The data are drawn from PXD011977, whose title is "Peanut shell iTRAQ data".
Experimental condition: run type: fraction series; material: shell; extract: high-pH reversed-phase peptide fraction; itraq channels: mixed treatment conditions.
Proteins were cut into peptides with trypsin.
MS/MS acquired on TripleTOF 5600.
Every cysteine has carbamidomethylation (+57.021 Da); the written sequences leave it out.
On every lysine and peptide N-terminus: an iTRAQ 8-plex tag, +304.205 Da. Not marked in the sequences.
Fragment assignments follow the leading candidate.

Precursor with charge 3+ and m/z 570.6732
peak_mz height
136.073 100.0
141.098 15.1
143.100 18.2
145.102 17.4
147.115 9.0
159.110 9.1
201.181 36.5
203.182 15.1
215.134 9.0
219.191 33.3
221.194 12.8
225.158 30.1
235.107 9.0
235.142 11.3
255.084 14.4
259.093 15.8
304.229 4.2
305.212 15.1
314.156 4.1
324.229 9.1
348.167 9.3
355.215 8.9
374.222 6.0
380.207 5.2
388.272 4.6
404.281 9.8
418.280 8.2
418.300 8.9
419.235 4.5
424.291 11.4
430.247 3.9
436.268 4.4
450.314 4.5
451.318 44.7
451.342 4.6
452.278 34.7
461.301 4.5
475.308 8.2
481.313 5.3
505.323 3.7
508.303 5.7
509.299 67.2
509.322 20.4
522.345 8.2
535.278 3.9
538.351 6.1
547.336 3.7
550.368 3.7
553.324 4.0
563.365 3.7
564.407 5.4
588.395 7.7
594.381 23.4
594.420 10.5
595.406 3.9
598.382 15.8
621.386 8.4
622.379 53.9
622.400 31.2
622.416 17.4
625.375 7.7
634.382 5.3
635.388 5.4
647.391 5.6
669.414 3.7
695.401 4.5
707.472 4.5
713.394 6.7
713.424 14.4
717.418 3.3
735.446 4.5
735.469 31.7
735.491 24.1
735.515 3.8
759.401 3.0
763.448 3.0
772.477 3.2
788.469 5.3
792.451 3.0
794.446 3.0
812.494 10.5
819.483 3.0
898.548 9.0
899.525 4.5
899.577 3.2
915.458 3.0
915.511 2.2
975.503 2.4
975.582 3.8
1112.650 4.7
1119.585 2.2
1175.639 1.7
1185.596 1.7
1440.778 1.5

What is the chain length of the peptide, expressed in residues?
It contains 9 residues.

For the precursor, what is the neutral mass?
Applying (m/z − 1.00728) × 3 yields 1708.998 Da.

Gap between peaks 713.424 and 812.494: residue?
It works out to 99.070, which fits valine (V) (residue mass 99.068).

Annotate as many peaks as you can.
y1 +K: 451.318
y2 +F: 598.382
y3 +D: 713.424
y4 +V: 812.494
b1 +F: 452.278
b2 +G: 509.299
b3 +L: 622.379
b4 +I: 735.469
b5 +Y: 898.548
b7 +VD: 1112.650
y3-H2O: 695.401
a1: 424.291
a2: 481.313
a3: 594.381
a4: 707.472
imm Y: 136.073
whole tag: 305.212

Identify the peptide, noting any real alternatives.
FGLIYVDFK (confidence 99%)